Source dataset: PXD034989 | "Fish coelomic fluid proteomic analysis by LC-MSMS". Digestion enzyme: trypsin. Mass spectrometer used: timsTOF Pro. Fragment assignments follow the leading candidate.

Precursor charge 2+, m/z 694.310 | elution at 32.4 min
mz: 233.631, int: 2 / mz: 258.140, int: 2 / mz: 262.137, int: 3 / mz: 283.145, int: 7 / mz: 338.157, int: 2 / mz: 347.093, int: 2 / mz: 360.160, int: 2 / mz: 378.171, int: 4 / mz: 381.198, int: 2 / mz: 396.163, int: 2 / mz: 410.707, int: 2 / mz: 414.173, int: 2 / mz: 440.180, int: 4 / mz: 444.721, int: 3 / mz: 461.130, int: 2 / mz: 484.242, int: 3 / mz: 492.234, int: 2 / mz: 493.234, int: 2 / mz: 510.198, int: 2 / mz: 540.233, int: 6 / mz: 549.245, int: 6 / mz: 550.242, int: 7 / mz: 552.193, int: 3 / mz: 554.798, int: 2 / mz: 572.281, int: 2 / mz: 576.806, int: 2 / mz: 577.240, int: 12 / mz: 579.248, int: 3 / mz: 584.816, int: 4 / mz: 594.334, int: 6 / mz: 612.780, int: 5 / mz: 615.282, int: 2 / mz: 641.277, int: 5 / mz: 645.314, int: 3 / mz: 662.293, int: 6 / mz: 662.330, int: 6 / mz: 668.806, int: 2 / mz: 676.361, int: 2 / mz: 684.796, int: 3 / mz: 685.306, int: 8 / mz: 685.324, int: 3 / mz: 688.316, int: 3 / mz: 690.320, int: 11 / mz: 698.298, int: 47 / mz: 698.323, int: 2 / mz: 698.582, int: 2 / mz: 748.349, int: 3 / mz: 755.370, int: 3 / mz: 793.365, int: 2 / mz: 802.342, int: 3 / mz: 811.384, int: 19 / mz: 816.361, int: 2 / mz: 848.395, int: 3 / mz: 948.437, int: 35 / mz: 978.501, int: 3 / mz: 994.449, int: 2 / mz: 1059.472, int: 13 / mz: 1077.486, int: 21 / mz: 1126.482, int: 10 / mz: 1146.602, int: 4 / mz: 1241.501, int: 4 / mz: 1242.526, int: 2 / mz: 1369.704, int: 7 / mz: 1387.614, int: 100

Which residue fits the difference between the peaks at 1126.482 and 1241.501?
The gap equals 115.019 and corresponds to aspartate (D), which has a residue mass of 115.027.

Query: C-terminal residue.
Lysine (K)

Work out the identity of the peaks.
262.137 y2 +DK
540.233 y4 +YD
641.277 y5 +T
698.298 y6 +G
811.384 y7 +I
948.437 y8 +H
1077.486 y9 +E
612.780 y10++ +F
440.180 b3 +YFE
577.240 b4 +H
690.320 b5 +I
848.395 b7 +GT
1126.482 b9 +YD
1241.501 b10 +D
793.365 y7-H2O
1059.472 y9-H2O
283.145 a2
549.245 a4
662.330 a5
685.306 prec-H2O++
1387.614 prec
396.163 internal-FEH-H2O
414.173 internal-FEH

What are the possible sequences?
YFEHIGTYDDK [0.99]